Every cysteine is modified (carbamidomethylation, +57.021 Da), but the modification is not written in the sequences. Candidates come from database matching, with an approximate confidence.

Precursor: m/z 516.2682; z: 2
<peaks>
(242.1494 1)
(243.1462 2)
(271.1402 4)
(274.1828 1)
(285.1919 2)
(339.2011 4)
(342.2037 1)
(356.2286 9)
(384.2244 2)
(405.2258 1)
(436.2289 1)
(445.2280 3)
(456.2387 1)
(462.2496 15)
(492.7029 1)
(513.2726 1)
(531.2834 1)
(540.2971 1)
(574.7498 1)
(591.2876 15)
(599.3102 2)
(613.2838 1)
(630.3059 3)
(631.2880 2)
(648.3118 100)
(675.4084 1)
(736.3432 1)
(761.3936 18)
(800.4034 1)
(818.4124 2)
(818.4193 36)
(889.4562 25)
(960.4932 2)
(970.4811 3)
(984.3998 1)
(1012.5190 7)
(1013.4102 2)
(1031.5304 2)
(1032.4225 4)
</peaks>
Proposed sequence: AAAGIGEGMVR 99%
Calculated monoisotopic mass: 1030.5230 Da; Share of listed intensity explained: 86%; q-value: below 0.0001; From protein: L-methionine gamma-lyase (CCNA_03271, A0A0H3CCV9); Residues: 363-373
Interpreted peaks:
242.1494 int. AGI
243.1462 a4
271.1402 b4
274.1828 y2
356.2286 a5
384.2244 b5
405.2258 y3
436.2289 y9-18^2
445.2280 y9^2
462.2496 y4
591.2876 y5
630.3059 y6-18
631.2880 y6-17
648.3118 y6
761.3936 y7
800.4034 y8-18
818.4193 y8
889.4562 y9
960.4932 y10
1031.5304 precursor

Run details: The sample comes from Caulobacter vibrioides NA1000. Sample conditions: strain: NA1000; material: whole cells. Proteins were proteolysed with trypsin. Note that the instrument was timsTOF Pro.